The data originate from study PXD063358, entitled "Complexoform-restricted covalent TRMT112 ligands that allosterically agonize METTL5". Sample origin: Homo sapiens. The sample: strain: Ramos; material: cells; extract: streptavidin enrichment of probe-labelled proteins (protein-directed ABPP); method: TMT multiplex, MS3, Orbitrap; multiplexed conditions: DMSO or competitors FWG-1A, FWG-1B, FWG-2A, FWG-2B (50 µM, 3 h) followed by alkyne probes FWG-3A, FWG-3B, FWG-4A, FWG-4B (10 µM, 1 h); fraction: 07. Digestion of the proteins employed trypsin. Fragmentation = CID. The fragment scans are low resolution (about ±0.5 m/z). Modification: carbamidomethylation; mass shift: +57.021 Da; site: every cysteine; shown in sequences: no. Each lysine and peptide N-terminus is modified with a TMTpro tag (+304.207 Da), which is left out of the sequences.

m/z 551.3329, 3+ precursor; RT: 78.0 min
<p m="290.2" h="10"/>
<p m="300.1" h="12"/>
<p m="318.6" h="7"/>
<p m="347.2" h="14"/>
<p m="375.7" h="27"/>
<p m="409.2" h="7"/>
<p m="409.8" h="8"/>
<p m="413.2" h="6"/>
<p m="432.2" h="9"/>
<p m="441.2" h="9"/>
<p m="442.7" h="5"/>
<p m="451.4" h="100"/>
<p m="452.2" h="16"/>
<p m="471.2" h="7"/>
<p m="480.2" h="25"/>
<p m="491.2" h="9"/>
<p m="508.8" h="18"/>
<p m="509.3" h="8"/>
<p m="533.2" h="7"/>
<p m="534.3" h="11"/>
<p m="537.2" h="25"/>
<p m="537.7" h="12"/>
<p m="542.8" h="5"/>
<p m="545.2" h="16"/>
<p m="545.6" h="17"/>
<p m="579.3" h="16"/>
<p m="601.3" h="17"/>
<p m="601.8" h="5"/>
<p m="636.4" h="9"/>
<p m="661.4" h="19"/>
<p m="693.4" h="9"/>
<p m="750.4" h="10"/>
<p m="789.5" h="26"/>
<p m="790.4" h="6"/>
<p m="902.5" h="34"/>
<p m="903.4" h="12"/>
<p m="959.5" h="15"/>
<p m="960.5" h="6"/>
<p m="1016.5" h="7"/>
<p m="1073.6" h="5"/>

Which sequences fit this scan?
{"ILEEIGGGQK": "secure"}

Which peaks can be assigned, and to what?
y1 = 451.4 | b5 = 902.5 | y5²⁺ = 375.7 | b4 = 789.5 | b6²⁺ = 480.2 | b8²⁺ = 537.2 | b7²⁺ = 508.8 | b9²⁺ = 601.3 | p-H2O³⁺ = 545.6 | y2 = 579.3 | y1 M+1 = 452.2 | b6 = 959.5 | y4²⁺ = 347.2 | b5 M+1 = 903.4 | y5 = 750.4 | y2²⁺ = 290.2 | y4 = 693.4 | y3 = 636.4 | y6²⁺ = 432.2 | b6-H2O²⁺ = 471.2 | b7 = 1016.5 | y3²⁺ = 318.6 | b4 M+1 = 790.4 | b6 M+1 = 960.5 | b8 = 1073.6 | b5-H2O²⁺ = 442.7

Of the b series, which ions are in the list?
b4, b5, b6, b7, b8 and b9.